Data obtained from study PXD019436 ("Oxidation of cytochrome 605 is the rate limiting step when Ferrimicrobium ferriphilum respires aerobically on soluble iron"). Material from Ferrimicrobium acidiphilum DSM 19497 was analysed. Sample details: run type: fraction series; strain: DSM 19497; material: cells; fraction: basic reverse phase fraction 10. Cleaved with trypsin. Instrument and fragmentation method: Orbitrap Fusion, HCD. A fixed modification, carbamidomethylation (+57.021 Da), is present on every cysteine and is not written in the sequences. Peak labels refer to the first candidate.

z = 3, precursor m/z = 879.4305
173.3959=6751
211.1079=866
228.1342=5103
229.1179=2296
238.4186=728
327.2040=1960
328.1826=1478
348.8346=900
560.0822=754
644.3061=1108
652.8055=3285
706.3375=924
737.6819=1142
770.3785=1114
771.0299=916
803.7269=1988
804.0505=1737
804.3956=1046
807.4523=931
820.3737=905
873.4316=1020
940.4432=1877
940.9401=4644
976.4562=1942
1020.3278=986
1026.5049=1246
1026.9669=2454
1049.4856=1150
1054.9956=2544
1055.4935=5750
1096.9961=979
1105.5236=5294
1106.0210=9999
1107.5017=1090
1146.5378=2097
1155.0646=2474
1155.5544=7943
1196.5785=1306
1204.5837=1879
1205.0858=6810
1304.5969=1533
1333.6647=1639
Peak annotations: no assignments
ID: unidentified